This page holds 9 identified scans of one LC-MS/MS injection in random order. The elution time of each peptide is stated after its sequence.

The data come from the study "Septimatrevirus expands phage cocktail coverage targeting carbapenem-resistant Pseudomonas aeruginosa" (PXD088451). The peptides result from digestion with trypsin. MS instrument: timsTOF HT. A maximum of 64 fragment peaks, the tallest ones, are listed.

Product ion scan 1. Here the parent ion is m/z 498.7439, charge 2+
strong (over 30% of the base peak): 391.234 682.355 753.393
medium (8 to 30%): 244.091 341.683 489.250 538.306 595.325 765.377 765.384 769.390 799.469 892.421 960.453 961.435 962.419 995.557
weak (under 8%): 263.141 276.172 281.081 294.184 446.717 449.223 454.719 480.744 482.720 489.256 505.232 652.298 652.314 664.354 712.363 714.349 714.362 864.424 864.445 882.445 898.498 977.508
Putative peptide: NEASGFPFK [99%]
Labelled peaks:
y2 294.184
y3 391.234
y4 538.306
y5 595.325
y6 682.355
y6^2 341.683
y7 753.393
y8 882.445
b2 244.091
y2-H2O 276.172
y6-H2O 664.354
y8-H2O 864.424
RT: 53.2 min

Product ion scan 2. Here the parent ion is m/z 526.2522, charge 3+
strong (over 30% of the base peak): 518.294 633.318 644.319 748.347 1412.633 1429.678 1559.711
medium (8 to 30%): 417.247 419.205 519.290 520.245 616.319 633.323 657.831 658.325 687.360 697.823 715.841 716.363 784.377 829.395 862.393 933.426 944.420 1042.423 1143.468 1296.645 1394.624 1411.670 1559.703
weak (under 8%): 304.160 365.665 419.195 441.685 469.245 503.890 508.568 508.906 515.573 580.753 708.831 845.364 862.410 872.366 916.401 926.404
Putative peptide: FDRPQANDDTLER [99%]
Labelled peaks:
y2 304.160
y3 417.247
y4 518.294
y5 633.318
y6 748.347
y7 862.393
y8 933.426
y11^2 657.831
y12 1429.678
b3 419.205
b5 644.319
b7 829.395
b8 944.420
b10^2 580.753
y7-NH3 845.364
y8-NH3 916.401
y11-H2O 1296.645
y12-H2O 1411.670
y12-NH3 1412.633
b8-H2O 926.404
b9-NH3 1042.423
b10-NH3 1143.468
a5 616.319
precursor-H2O^3 520.245
RT: 37.3 min

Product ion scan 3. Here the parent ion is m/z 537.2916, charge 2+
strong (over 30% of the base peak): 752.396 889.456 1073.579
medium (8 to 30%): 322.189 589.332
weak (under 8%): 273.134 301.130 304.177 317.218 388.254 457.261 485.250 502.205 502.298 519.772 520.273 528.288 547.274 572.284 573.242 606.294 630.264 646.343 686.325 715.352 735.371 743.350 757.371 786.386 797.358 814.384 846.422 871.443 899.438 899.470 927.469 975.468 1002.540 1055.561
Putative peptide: AIHYSNAGLK [98%]
Labelled peaks:
y3 317.218
y4 388.254
y5 502.298
y6 589.332
y7 752.396
y8 889.456
y9 1002.540
b3 322.189
b4 485.250
b5 572.284
b6 686.325
b7 757.371
b8 814.384
b9 927.469
y7-NH3 735.371
y8-H2O 871.443
b3-H2O 304.177
b8-NH3 797.358
a8 786.386
a9 899.470
precursor-H2O^2 528.288
precursor 1073.579
int(HY-CO) 273.134
int(HY) 301.130
int(HYSN) 502.205
Likely interfering peptide: VEAEVEAEAK (2+), giving y5 547.274, y6 646.343, y8 846.422, y9 975.468
RT: 32.9 min

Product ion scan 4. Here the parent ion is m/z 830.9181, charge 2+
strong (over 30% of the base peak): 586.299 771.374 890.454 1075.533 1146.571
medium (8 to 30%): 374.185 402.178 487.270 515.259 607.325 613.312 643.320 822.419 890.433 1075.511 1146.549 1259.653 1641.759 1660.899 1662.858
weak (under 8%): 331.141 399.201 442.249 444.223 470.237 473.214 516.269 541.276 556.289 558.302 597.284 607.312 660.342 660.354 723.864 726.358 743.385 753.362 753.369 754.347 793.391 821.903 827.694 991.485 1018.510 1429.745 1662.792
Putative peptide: ASGWIAGQPWGFEVR [99%]
Labelled peaks:
y5 607.325
y7 890.454
y8 1018.510
y9 1075.533
y10 1146.571
y11 1259.653
b4 402.178
b5 515.259
b6 586.299
b7 643.320
b8 771.374
b8-H2O 753.369
b8-NH3 754.347
a4 374.185
a5 487.270
a6 558.302
a8 743.385
precursor-H2O^2 821.903
int(SGW) 331.141
int(SGWI) 444.223
RT: 81.2 min

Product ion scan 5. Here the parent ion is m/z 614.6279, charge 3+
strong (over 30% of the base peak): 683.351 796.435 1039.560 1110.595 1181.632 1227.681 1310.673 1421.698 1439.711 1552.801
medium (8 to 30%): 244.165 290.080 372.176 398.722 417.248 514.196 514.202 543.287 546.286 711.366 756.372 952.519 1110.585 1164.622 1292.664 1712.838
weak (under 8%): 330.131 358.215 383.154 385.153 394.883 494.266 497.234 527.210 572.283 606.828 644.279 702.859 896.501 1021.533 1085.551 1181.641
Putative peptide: EC(cam)IEEAASGVIHELER [99%]
Labelled peaks:
y3 417.248
y4 546.286
y5 683.351
y6 796.435
y6^2 398.722
y8 952.519
y9 1039.560
y10 1110.595
y11 1181.632
y12 1310.673
y13 1439.711
y14 1552.801
y15 1712.838
b2 290.080
y9-H2O 1021.533
y11-NH3 1164.622
y12-H2O 1292.664
y13-H2O 1421.698
y13-H2O^2 711.366
b3-H2O 385.153
b4-H2O 514.196
int(EEA) 330.131
int(IEE) 372.176
RT: 78.2 min

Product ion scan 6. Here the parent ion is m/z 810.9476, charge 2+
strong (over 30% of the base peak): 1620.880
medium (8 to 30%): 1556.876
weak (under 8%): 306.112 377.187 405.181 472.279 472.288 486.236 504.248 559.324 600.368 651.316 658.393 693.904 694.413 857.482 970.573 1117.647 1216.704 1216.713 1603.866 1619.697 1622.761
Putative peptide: SM(ox)AVVFIEQKPVTR [99%]
Labelled peaks:
y4 472.288
y7 857.482
y8 970.573
y9 1117.647
y9^2 559.324
y10 1216.704
y11^2 658.393
y12^2 693.904
b3 306.112
b4 405.181
b5 504.248
b6 651.316
b5-H2O 486.236
a4 377.187
precursor 1620.880
RT: 52.0 min

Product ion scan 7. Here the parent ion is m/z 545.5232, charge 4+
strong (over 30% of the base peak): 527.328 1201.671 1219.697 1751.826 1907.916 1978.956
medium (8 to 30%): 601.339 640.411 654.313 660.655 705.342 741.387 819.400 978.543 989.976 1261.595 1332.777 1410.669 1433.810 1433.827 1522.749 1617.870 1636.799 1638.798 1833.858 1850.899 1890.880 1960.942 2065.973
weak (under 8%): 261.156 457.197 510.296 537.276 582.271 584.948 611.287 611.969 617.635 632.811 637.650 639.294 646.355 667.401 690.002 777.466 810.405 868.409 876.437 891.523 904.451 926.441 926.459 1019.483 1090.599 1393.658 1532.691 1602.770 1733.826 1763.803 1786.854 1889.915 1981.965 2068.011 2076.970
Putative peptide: LSAGVDNLFDKDYTEHLNK [99%]
Labelled peaks:
y2 261.156
y6 741.387
y7 904.451
y8 1019.483
y11^2 705.342
y12 1522.749
y13 1636.799
y14 1751.826
y15 1850.899
y15^3 617.635
y16 1907.916
y17 1978.956
y17^2 989.976
y18 2065.973
y14-H2O 1733.826
y15-NH3 1833.858
y16-H2O 1889.915
y16-NH3 1890.880
y17-H2O 1960.942
Likely interfering peptide: SDTLQISNHLPLAAR (3+), giving y5 527.328, y6 640.411, y8 891.523, y9 978.543, y11 1219.697, y12 1332.777, y13 1433.827
RT: 62.6 min

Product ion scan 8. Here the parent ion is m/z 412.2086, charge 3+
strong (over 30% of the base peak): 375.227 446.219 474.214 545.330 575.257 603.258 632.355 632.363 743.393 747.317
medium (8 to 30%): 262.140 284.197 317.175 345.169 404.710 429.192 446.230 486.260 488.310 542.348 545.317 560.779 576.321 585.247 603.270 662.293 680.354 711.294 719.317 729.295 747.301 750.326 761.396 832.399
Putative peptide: RGMEESGLIDK [99%]
Labelled peaks:
y2 262.140
y3 375.227
y4 488.310
y5 545.330
y6 632.363
b3 345.169
b4 474.214
b5 603.258
b7 747.317
y7-H2O 743.393
b5-H2O 585.247
b7-H2O 729.295
a3 317.175
a4 446.219
a7 719.317
int(GLI) 284.197
RT: 37.2 min

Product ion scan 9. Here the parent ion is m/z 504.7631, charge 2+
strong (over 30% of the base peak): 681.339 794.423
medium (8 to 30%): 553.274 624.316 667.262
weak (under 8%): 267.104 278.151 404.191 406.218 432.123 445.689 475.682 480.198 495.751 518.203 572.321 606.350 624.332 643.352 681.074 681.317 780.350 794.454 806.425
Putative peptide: DVIGAFQMK [99%]
Labelled peaks:
y2 278.151
y3 406.218
y4 553.274
y5 624.316
y6 681.339
y7 794.423
precursor-H2O^2 495.751
int(GAFQ) 404.191
RT: 62.4 min